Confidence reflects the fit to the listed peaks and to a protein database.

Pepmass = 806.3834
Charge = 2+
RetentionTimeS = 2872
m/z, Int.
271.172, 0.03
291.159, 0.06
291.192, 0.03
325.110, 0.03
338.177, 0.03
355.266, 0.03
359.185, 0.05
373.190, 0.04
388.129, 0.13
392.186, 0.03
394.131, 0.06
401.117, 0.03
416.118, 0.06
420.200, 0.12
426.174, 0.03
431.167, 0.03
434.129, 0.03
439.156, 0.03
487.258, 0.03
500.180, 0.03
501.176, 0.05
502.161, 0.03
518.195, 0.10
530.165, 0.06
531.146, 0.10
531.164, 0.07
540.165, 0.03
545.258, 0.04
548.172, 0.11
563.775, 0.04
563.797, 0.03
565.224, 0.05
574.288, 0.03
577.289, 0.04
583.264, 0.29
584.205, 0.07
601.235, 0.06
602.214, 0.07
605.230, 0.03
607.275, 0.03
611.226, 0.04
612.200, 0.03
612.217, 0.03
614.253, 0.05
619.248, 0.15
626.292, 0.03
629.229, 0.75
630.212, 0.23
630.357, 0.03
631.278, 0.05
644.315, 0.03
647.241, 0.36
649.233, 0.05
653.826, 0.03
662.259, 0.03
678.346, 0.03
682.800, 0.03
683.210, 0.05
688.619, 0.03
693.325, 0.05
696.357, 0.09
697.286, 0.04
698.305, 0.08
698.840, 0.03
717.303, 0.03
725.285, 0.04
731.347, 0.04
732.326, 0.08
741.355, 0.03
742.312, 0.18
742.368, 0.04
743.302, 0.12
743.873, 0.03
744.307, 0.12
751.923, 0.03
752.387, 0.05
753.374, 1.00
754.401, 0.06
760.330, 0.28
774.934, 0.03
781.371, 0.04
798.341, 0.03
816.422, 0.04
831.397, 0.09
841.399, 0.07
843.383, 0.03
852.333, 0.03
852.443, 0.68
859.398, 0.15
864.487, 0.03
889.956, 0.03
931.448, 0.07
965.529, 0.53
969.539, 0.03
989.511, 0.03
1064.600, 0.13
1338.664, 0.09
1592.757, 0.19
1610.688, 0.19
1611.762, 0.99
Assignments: {"583.264": "y5+", "696.357": "y6+", "753.374": "y7+", "852.443": "y8+", "965.529": "y9+", "1064.600": "y10+", "1338.664": "y12+", "434.129": "b4+", "548.172": "b5+", "647.241": "b6+", "760.330": "b7+", "859.398": "b8+", "678.346": "y6-H2O+", "416.118": "b4-H2O+", "530.165": "b5-H2O+", "531.146": "b5-NH3+", "629.229": "b6-H2O+", "630.212": "b6-NH3+", "742.312": "b7-H2O+", "743.302": "b7-NH3+", "841.399": "b8-H2O+", "619.248": "a6+", "831.397": "a8+", "1611.762": "precursor+", "431.167": "int GC[+57.0215]NV"}
Leading candidate: ESGC[+57.0215]NVIVGLYEGSK
Estimated probability: 99%
Also possible: none
PTMs: carbamidomethylation on C4
Elemental formula: C68H110N18O25S
Theoretical neutral mass: 1610.7610 Da
Mass error: -5.4 ppm
Cleavages seen: 8 of 14
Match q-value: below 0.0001
Observed mass: 1610.752 Da

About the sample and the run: The peptides come from proteins digested with trypsin.